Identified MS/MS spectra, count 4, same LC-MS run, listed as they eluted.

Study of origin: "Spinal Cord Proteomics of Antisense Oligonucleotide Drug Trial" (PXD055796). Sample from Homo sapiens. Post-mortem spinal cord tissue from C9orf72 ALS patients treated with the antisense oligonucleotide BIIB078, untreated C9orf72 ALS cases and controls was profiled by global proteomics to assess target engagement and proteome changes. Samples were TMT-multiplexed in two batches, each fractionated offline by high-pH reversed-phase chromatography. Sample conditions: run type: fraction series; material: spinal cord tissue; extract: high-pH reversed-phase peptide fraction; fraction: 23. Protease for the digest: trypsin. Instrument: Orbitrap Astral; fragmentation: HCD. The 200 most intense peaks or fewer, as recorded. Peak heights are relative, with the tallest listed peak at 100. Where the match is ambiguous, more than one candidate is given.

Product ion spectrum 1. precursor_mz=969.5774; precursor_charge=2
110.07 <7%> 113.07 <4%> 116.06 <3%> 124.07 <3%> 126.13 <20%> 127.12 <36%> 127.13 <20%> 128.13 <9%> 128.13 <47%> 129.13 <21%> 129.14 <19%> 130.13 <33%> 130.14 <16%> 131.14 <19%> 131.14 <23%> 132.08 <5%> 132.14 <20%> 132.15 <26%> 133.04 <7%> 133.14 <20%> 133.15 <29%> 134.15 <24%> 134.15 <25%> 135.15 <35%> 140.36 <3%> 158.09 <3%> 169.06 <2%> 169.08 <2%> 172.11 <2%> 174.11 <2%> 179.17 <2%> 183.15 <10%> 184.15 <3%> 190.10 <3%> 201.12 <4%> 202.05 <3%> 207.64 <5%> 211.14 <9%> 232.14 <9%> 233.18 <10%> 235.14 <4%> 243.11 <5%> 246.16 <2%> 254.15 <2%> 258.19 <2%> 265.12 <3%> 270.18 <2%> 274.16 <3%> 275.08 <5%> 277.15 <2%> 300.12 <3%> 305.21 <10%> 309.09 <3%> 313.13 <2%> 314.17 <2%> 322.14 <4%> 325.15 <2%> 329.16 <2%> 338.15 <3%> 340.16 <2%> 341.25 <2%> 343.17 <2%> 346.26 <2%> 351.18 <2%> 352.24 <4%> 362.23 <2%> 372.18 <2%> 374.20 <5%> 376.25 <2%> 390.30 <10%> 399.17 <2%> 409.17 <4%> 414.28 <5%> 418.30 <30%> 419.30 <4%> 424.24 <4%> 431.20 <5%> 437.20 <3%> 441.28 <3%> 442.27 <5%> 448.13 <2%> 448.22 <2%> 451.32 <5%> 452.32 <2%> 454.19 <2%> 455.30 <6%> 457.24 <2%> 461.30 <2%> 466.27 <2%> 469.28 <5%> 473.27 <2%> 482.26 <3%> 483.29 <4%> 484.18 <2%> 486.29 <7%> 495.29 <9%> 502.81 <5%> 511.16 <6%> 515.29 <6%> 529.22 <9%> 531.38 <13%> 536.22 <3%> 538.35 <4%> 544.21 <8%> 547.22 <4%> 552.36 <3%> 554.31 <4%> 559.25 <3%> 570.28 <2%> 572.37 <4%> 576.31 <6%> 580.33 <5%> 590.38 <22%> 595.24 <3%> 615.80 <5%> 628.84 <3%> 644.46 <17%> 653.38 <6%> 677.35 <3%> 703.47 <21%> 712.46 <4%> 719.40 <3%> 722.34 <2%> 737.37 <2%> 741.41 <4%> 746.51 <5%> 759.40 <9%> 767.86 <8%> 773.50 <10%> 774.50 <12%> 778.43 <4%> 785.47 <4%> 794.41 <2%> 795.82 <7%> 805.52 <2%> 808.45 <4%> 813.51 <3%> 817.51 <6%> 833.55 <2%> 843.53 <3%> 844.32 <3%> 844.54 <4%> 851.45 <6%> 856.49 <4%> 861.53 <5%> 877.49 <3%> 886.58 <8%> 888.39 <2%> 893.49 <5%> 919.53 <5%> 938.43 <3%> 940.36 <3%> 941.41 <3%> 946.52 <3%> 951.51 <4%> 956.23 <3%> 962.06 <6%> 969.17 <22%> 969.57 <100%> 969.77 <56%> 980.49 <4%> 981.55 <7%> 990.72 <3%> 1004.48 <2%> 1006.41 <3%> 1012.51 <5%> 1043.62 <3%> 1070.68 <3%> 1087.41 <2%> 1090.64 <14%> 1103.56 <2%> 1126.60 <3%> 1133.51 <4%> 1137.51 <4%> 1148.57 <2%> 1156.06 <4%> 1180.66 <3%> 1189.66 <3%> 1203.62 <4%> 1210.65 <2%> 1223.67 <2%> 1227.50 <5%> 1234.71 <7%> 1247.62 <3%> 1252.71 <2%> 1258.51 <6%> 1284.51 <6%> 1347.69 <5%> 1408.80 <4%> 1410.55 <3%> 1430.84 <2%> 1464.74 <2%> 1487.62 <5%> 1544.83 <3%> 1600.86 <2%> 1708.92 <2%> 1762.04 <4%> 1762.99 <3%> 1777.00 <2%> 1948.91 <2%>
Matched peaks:
* 969.57 = p 2+
* 128.13 = reporter
* 127.12 = reporter
* 135.15 = reporter
* 130.13 = reporter
* 418.30 = b1
* 133.15 = reporter
* 132.15 = reporter
* 134.15 = reporter
* 134.15 = reporter
* 131.14 = reporter
* 129.13 = reporter
* 133.14 = reporter
* 126.13 = reporter
* 132.14 = reporter
* 127.13 = reporter
* 131.14 = reporter
* 129.14 = reporter
* 644.46 = b3
* 130.14 = reporter
* 531.38 = b2
* 305.21 = tag ion
* 390.30 = a1
* 128.13 = reporter
* 886.58 = b6
* 981.55 = y6
* 653.38 = y3
* 851.45 = y5-NH3
* 451.32 = y1
* 419.30 = b1 iso1
* 538.35 = y2
* 1070.68 = b8
* 1223.67 = y9
* 452.32 = y1 iso1
Top candidate: [TMTpro]-LILAGNALQSDSK[TMTpro] (0.99)
PTMs: a TMTpro tag on the N-terminus and a TMTpro tag on K13
Elemental formula: C73[13C]14H150N18[15N]4O26
Intensity explained: 47%
Bonds covered: 10 of 12
Source protein: Dystonin (DST, Q03001)
Taxon: Homo sapiens
Precursor neutral mass: 1937.140 Da

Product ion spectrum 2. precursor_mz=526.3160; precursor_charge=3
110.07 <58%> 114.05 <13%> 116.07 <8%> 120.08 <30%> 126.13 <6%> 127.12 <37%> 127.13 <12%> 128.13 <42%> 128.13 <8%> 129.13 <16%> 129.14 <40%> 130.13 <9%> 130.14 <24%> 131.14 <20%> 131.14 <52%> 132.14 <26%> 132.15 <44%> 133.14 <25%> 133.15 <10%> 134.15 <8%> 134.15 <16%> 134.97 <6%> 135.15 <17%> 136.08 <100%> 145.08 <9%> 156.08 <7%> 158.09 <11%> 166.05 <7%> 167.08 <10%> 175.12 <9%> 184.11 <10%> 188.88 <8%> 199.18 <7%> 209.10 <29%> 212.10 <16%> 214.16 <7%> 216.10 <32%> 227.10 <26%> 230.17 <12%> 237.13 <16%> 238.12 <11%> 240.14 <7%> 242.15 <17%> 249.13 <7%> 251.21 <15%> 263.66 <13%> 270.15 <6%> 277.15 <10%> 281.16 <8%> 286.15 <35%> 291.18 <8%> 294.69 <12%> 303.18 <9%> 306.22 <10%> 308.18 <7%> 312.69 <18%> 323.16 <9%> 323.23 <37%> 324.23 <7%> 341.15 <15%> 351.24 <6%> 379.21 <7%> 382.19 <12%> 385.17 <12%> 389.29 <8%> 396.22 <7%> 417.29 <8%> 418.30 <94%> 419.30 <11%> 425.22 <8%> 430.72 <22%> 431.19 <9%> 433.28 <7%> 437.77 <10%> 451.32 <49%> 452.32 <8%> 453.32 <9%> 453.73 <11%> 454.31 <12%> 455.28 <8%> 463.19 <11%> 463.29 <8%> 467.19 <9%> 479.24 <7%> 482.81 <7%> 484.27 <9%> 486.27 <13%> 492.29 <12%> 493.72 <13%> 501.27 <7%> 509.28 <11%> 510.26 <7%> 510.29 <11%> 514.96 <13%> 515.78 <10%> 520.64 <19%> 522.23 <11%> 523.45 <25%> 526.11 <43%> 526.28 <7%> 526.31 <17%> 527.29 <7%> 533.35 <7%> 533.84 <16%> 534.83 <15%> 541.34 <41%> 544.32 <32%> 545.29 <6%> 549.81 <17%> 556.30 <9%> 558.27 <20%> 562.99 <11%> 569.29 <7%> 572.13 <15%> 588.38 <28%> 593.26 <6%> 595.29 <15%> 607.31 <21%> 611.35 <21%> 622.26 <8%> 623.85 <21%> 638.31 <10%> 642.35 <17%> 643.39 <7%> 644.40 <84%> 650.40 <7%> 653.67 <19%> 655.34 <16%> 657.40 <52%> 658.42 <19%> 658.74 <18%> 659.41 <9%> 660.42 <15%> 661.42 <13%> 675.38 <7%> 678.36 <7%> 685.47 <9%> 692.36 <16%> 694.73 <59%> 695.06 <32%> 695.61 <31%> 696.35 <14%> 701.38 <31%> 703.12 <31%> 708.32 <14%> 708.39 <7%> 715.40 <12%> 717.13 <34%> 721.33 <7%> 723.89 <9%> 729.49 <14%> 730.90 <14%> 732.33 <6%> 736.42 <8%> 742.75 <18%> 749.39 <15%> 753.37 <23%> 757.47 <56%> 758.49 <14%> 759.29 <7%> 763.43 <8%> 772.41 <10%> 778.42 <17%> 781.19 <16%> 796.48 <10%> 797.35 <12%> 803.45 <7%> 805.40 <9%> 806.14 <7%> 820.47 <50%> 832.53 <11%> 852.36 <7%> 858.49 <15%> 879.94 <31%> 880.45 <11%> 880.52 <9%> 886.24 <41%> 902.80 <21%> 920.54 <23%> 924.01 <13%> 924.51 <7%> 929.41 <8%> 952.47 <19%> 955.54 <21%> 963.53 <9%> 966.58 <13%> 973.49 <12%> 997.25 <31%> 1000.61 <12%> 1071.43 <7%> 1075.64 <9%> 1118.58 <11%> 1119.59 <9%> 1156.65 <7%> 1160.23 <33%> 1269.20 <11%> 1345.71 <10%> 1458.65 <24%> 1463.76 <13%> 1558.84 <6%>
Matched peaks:
* 136.08 = Imm-Y
* 418.30 = b1
* 644.40 = b3
* 757.47 = b4
* 131.14 = reporter
* 657.40 = y5
* 820.47 = y6
* 132.15 = reporter
* 128.13 = reporter
* 129.14 = reporter
* 127.12 = reporter
* 286.15 = y2-NH3
* 544.32 = y4
* 132.14 = reporter
* 133.14 = reporter
* 130.14 = reporter
* 920.54 = b5
* 131.14 = reporter
* 520.64 = p-NH3 3+
* 135.15 = reporter
* 526.31 = y4-H2O
* 134.15 = reporter
* 129.13 = reporter
* 127.13 = reporter
* 158.09 = y1-NH3
* 419.30 = b1 iso1
* 133.15 = reporter
* 175.12 = y1
* 130.13 = reporter
* 303.18 = y2
* 134.15 = reporter
* 128.13 = reporter
* 803.45 = y6-NH3
* 126.13 = reporter
Top candidate: [TMTpro]-LPEIYIQLQR (0.98)
PTMs: a TMTpro tag on the N-terminus
Elemental formula: C67[13C]7H122N16[15N]2O19
Intensity explained: 30%
Bonds covered: 7 of 9
Source protein: EH domain-containing protein 4 (EHD4, Q9H223)
Taxon: Homo sapiens
Precursor neutral mass: 1575.926 Da

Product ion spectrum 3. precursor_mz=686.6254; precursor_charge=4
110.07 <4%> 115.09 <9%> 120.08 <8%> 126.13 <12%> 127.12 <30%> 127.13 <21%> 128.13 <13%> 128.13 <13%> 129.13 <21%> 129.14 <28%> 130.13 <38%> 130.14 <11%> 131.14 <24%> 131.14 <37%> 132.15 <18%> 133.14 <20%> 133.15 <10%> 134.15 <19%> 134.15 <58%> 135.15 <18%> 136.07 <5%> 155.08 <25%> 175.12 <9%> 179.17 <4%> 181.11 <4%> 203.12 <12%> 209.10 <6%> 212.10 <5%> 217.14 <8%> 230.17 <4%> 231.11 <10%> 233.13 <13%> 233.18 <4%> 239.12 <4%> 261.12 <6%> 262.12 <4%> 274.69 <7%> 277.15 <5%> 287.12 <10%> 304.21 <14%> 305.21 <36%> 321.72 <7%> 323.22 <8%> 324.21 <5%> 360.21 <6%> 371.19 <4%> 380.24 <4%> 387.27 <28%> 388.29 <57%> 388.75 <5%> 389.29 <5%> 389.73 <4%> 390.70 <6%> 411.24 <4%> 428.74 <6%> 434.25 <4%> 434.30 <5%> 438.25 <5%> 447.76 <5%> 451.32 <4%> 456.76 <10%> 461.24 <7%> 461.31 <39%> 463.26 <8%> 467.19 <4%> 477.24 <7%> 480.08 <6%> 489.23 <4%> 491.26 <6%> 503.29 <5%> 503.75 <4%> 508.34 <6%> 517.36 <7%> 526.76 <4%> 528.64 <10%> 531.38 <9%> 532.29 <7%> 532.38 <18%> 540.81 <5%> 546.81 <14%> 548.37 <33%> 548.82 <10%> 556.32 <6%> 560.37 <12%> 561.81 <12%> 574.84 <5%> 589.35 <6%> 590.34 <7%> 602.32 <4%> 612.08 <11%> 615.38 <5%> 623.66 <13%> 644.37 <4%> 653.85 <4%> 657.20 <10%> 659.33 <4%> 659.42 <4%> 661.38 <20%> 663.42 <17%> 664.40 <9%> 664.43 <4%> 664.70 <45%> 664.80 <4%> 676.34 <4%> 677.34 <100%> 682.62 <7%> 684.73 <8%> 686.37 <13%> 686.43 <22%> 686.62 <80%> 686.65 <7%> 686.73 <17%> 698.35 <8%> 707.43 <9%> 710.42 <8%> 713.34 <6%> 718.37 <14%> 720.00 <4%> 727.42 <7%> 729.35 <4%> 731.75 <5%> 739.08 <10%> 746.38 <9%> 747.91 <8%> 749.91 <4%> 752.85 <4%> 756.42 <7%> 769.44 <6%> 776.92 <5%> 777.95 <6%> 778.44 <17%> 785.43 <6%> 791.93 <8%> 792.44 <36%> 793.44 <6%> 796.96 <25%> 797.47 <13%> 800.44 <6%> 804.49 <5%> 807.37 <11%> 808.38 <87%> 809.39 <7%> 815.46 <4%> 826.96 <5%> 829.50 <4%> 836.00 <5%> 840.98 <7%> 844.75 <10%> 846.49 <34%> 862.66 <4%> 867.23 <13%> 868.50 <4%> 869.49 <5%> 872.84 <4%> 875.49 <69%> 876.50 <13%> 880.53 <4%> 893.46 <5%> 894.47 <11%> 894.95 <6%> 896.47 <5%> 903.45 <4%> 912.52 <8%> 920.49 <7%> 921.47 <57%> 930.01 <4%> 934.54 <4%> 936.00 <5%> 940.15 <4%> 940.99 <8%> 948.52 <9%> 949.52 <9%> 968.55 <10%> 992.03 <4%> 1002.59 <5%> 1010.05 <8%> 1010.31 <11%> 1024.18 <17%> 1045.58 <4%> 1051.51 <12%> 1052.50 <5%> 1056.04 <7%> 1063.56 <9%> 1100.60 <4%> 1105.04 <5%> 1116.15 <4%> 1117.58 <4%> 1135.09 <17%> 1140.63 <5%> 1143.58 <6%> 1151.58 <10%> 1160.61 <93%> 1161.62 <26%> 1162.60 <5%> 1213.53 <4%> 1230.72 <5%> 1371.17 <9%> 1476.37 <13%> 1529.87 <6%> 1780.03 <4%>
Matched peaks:
* 677.34 = b4
* 1160.61 = y10
* 808.38 = b5
* 686.62 = p 4+
* 875.49 = y7
* 134.15 = reporter
* 921.47 = b6
* 130.13 = reporter
* 131.14 = reporter
* 792.44 = b9 2+
* 305.21 = tag ion
* 846.49 = y12 2+
* 127.12 = reporter
* 129.14 = reporter
* 387.27 = y3
* 1161.62 = y10 iso1
* 796.96 = y11 2+
* 131.14 = reporter
* 127.13 = reporter
* 129.13 = reporter
* 133.14 = reporter
* 134.15 = reporter
* 132.15 = reporter
* 135.15 = reporter
* 778.44 = y6
* 128.13 = reporter
* 876.50 = y7 iso1
* 128.13 = reporter
* 797.47 = y11 2+ iso1
* 126.13 = reporter
* 130.14 = reporter
* 1151.58 = b8
* 968.55 = y14 2+
* 133.15 = reporter
* 1063.56 = y9
* 175.12 = y1
* 809.39 = b5 iso1
* 840.98 = b10 2+
* 532.29 = y9 2+
* 1056.04 = b14-H2O 2+
* 1143.58 = y10-NH3
* 615.38 = y5
* 136.07 = Imm-Y
* 869.49 = b11 2+
* 1052.50 = b7
* 438.25 = y7 2+
* 602.32 = int. PYLDI
* 659.33 = b4-H2O
* 389.73 = y6 2+
* 489.23 = int. PYLD
* 903.45 = b6-H2O
* 434.25 = b1
Top candidate: [TMTpro]-EGADMLMVK[TMTpro]PGMPYLDIVR (0.99)
PTMs: a TMTpro tag on the N-terminus and a TMTpro tag on K9
Elemental formula: C110[13C]14H205N25[15N]4O33S3
Intensity explained: 50%
Bonds covered: 14 of 18
Source protein: Delta-aminolevulinic acid dehydratase (ALAD, P13716)
Taxon: Homo sapiens
Precursor neutral mass: 2742.472 Da

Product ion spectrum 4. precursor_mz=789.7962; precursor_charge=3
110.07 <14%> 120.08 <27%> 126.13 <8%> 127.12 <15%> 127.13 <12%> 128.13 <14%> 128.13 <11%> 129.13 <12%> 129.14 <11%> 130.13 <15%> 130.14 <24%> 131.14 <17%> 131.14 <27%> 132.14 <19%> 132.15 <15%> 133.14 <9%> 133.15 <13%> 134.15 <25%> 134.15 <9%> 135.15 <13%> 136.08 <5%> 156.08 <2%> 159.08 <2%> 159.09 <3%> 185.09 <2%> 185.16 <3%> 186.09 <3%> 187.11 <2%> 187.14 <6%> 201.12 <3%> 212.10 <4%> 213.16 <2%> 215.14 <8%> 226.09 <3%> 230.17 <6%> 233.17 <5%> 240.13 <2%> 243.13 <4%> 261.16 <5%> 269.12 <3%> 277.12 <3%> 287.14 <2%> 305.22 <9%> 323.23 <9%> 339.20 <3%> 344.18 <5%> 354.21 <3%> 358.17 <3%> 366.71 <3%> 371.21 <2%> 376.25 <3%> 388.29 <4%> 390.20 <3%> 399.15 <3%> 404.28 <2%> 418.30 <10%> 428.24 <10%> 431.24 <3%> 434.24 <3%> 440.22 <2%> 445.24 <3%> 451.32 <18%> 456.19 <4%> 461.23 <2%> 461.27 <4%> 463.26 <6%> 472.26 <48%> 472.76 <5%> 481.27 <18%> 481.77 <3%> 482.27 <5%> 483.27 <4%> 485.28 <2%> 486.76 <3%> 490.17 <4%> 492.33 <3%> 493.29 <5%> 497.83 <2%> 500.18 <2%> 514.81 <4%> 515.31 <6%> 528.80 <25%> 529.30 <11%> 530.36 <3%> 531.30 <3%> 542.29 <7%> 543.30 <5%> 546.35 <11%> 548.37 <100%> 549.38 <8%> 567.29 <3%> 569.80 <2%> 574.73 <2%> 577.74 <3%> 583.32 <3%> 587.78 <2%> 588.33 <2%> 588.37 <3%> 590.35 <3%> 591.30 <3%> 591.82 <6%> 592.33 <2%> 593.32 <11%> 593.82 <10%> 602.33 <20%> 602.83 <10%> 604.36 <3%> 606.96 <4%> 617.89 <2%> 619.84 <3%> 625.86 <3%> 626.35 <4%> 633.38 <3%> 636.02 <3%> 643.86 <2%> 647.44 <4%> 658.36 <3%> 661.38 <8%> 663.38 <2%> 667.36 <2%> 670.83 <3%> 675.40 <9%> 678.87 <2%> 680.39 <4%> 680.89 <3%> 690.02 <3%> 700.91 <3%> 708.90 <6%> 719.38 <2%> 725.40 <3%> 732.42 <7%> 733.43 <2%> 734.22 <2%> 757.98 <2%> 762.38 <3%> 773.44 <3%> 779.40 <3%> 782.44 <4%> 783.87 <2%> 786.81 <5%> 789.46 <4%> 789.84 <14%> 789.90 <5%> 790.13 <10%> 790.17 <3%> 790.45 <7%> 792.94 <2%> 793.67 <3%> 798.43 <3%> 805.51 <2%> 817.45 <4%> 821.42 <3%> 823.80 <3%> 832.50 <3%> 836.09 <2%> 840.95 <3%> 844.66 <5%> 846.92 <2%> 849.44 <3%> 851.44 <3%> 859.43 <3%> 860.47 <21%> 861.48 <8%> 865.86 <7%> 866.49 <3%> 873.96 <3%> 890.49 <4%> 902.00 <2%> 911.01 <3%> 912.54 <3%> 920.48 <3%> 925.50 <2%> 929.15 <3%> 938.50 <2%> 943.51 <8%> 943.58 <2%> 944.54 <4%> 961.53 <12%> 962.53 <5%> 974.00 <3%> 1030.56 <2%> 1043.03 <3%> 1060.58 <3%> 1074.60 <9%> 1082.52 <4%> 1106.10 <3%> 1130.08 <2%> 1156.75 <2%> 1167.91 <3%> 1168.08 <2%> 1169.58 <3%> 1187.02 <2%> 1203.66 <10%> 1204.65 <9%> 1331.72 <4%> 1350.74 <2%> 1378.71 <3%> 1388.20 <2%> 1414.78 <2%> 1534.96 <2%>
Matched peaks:
* 548.37 = y2
* 120.08 = Imm-F
* 131.14 = reporter
* 134.15 = reporter
* 130.14 = reporter
* 860.47 = b5
* 132.14 = reporter
* 451.32 = y1
* 131.14 = reporter
* 132.15 = reporter
* 127.12 = reporter
* 130.13 = reporter
* 128.13 = reporter
* 135.15 = reporter
* 133.15 = reporter
* 961.53 = b6
* 129.13 = reporter
* 127.13 = reporter
* 129.14 = reporter
* 128.13 = reporter
* 546.35 = b2
* 418.30 = b1
* 1203.66 = b8
* 133.14 = reporter
* 1074.60 = b7
* 134.15 = reporter
* 675.40 = b3
* 549.38 = y2 iso1
* 126.13 = reporter
* 861.48 = b5 iso1
* 943.51 = b6-H2O
* 732.42 = b4
* 344.18 = int. TLE
* 962.53 = b6 iso1
* 647.44 = y3
* 269.12 = int. GQT-H2O
* 390.20 = int. LEF
* 530.36 = y2-H2O
* 805.51 = y5
* 287.14 = int. GQT
* 1350.74 = b9
Top candidate: [TMTpro]-LQEGQTLEFLVASVPK[TMTpro] (0.99)
PTMs: a TMTpro tag on the N-terminus and a TMTpro tag on K16
Elemental formula: C96[13C]14H181N21[15N]4O31
Intensity explained: 44%
Bonds covered: 13 of 15
Source protein: Laminin subunit beta-2 (LAMB2, P55268)
Taxon: Homo sapiens
Precursor neutral mass: 2366.367 Da